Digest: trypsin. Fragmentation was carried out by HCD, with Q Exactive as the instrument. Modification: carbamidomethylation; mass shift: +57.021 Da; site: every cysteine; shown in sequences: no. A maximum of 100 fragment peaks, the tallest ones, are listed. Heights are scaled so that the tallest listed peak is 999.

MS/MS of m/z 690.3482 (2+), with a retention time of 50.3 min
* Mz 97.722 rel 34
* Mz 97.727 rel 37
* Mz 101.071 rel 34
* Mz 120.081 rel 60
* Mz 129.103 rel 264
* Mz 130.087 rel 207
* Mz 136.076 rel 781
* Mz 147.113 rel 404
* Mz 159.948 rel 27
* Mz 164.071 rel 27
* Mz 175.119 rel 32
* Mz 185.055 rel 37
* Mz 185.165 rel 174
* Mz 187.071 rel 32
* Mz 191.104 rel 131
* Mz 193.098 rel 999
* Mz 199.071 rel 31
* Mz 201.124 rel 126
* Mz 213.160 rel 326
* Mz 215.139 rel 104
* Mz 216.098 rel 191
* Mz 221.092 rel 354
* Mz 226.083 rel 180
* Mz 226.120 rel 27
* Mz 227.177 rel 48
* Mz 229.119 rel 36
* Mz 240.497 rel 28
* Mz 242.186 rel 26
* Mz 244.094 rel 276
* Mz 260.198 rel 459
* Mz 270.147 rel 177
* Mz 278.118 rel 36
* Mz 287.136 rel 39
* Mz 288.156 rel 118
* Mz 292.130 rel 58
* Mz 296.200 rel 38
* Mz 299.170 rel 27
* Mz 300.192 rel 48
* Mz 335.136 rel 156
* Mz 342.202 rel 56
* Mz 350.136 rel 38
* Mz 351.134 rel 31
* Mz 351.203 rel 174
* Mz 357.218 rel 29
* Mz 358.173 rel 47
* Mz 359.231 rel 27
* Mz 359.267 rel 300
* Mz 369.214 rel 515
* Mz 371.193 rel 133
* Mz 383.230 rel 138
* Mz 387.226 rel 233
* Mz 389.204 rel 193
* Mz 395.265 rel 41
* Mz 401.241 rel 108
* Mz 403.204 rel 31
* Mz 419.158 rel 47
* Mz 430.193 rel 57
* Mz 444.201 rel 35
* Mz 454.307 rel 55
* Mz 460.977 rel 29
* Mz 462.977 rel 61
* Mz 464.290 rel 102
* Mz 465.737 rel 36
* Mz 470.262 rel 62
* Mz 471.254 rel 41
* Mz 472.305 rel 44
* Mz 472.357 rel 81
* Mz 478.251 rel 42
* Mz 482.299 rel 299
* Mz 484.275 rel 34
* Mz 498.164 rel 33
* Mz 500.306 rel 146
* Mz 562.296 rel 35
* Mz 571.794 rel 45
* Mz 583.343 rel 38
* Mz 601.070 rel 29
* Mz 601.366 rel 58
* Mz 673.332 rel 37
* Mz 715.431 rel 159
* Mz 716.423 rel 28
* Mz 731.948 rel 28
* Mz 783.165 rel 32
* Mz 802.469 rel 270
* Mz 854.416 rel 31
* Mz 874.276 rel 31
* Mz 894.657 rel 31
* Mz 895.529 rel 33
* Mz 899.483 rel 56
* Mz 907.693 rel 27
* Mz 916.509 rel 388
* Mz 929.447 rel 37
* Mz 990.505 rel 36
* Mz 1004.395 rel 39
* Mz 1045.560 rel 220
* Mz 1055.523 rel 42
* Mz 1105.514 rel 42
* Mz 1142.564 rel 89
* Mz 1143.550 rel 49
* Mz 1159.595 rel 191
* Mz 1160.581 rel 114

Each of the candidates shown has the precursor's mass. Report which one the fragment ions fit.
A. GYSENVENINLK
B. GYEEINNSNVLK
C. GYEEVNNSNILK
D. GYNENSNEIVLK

Option: D; peptide: GYNENSNEIVLK. How many b and y ions match? 5 for A, 6 for B, 5 for C and 11 for D.

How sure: 99%
Matched peaks:
147.113: y1
260.198: y2
359.267: y3
472.357: y4
715.431: y6
802.469: y7
916.509: y8
1045.560: y9
1159.595: y10
221.092: b2
335.136: b3
129.103: y1-H2O
130.087: y1-NH3
242.186: y2-H2O
899.483: y8-NH3
1142.564: y10-NH3
571.794: y10-NH3++
1004.395: b9-NH3
193.098: a2
185.165: int(IV-CO)
213.160: int(IV)
216.098: int(NE-CO)
226.083: int(NE-H2O)
244.094: int(NE)
342.202: int(EIV)
136.076: immonium Y